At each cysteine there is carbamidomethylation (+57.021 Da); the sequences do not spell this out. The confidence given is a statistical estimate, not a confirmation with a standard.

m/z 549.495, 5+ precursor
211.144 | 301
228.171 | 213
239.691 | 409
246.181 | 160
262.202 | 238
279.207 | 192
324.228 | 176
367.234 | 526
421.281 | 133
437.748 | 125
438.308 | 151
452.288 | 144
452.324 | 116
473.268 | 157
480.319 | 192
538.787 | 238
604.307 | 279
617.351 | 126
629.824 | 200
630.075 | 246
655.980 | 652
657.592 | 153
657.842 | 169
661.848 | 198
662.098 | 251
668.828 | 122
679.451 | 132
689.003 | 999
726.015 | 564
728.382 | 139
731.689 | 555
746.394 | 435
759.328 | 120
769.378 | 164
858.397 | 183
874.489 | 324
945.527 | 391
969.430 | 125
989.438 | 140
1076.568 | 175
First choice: VKPLLQVSRQEEEMMAKEEELVK [confident, 99%]
Chemical formula: C118H203N31O39S2
Monoisotopic mass: 2742.4296 Da
Explained intensity: 62%
Taxon: Homo sapiens
Measured neutral mass: 2742.439 Da
Residues whose order the peaks leave open: V1-K2, P3-L4, S8-E12, E19-L21, V22-K23
Peak labels:
ion	m/z
b2-NH3	211.144
b2	228.171
y2	246.181
internal PLL	324.228
b4-NH3	421.281
y7++	437.748
b4	438.308
internal PLLQ	452.288
internal KPLL	452.324
y8++	473.268
y9++	538.787
y10++	604.307
y5	617.351
y16+++	655.980
y11++	668.828
b6	679.451
y17+++	689.003
y6-H2O	728.382
y18+++	731.689
y6	746.394
y19+++	769.378
y7	874.489
y8	945.527
y9	1076.568

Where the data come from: Sample source (organism): Homo sapiens. The sample: strain: HEK293T; material: cells; treatment: MAGED2 R446C bait; genotype: MAGED2 R446C. Digestion was done with trypsin. Fragmentation by HCD.